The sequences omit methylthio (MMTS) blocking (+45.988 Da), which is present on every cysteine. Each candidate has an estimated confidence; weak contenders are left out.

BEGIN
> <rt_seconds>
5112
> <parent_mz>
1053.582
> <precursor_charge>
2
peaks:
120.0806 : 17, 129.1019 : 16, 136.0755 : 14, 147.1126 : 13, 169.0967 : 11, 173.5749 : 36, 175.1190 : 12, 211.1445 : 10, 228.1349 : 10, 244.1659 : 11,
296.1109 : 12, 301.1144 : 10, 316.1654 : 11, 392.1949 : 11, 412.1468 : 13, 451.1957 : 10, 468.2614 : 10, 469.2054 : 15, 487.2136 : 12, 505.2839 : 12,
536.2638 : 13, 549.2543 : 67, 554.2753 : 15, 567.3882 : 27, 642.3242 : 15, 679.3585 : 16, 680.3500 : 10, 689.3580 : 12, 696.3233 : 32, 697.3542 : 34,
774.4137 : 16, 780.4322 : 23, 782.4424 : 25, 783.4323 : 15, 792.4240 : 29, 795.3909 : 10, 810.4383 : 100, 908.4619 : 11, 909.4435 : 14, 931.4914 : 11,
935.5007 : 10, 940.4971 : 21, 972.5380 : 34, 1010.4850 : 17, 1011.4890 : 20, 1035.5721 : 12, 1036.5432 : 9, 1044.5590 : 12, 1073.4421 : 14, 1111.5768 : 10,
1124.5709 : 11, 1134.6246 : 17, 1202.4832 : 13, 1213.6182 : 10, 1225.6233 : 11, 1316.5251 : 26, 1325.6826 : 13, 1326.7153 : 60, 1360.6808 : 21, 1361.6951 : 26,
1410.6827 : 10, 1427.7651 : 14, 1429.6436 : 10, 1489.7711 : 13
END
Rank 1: LLPAFHTPSGIPWALLNMK
Estimated probability: 90%
Modifications: none
Calculated mass: 2105.1496 Da
Intensity explained: 25%
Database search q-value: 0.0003
Measured neutral mass: 2105.149 Da
Peak labels:
120.0806,immonium F
129.1019,y1-18
147.1126,y1
316.1654,internal-PAF
392.1949,y3
468.2614,internal-IPWA
505.2839,y4
774.4137,y14-17^2+
780.4322,b7
931.4914,y17-18^2+
940.4971,y17^2+
972.5380,y8
1044.5590,parent-18^2+
1134.6246,b11
1326.7153,y12
1427.7651,y13

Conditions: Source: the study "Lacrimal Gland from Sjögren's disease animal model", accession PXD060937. The biological source of the sample is Mus musculus. Conditions of this sample: material: lacrimal gland; strain: BALB/c; health: healthy control; time: 38 weeks of age; extract: urea lysate, S-Trap tryptic digest. Protease used: trypsin. Measured on Orbitrap Fusion ETD (HCD).